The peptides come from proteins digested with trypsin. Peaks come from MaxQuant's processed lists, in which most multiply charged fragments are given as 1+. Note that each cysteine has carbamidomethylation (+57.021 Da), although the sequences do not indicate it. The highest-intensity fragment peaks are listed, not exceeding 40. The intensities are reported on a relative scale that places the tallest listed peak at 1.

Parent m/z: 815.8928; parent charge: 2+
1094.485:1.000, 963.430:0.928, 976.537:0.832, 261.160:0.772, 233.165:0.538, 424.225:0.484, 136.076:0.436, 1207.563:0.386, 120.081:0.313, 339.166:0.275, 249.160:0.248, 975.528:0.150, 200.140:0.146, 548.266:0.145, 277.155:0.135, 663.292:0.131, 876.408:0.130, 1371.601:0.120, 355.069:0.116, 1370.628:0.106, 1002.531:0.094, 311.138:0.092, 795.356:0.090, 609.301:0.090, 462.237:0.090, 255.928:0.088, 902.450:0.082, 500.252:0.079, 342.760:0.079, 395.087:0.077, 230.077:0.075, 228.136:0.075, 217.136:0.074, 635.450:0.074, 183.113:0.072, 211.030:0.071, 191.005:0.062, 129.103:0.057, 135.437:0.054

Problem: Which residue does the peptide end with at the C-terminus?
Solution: Lysine [K].

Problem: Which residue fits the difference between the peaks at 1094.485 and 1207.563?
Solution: Gap of 113.078 observed, consistent with residue mass 113.084 for leucine or isoleucine (L/I).

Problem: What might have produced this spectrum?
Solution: LFYLMSNVDDNATK
Conf.: 99%

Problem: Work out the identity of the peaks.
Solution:
  120.081 imm. F
  129.103 y1-H2O
  136.076 imm. Y
  230.077 DN internal
  233.165 a2
  249.160 YL-CO internal
  261.160 b2
  277.155 YL internal
  311.138 FY internal
  424.225 b3
  548.266 y5
  663.292 y6
  876.408 y8
  963.430 y9
  1094.485 y10
  1207.563 y11
  1370.628 y12

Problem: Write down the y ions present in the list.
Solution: y5, y6, y8, y9, y10, y11 and y12.

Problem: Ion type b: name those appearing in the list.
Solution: b2 and b3.

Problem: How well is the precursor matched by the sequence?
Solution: theoretical_mz=815.8927; error=+0.1 ppm.

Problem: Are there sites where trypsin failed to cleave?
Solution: Count: 0.